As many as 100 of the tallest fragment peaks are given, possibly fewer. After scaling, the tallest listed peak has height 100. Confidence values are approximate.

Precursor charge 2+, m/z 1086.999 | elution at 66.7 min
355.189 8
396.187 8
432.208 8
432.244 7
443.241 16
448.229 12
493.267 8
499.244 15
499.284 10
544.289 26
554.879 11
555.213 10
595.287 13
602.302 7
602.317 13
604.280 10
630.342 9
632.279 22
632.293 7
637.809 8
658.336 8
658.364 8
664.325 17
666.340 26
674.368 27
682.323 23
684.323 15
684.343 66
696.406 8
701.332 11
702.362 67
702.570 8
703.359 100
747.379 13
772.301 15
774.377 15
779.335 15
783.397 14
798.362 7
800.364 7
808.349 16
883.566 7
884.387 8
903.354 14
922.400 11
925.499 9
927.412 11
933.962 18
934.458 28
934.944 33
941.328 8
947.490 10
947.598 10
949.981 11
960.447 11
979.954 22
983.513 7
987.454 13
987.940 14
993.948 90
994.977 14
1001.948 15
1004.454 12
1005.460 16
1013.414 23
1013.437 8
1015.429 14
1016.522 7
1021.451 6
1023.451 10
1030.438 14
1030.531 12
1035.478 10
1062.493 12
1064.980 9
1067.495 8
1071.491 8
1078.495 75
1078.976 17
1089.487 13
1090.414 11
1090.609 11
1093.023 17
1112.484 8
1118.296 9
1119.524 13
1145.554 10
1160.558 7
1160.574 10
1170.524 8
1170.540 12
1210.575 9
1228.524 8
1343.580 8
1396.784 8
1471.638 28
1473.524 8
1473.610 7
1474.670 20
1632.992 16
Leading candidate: ISELTGTPFDVESDSFC(+57.02)LR (0.90)
PTMs: carbamidomethylation on C17; Elemental formula: C94H145N23O34S; Calculated monoisotopic mass: 2172.0045 Da; Matched intensity: 27%; Bonds covered: 9 of 18; Measured neutral mass: 2171.983 Da; Stretches of unproven order: I1-L4, G6-T7, P8-D10, S13-D14, C17-R19
Fragment annotation: 1078.495 = parent-NH3^2; 702.362 = b7; 684.343 = b7-H2O; 1471.638 = y12; 674.368 = a7; 544.289 = b5; 682.323 = y5; 664.325 = y5-H2O; 443.241 = b4; 779.335 = y6-H2O; 595.287 = y4; 448.229 = y3; 1160.574 = b11; 884.387 = y7; 1112.484 = y9; 1013.437 = y8; 1021.451 = y18-H2O^2

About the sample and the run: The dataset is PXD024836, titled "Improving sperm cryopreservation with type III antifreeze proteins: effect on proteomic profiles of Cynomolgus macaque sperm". The sample: organism: Macaca fascicularis; material: sperm. The proteins had been digested by trypsin. Acquired on timsTOF Pro.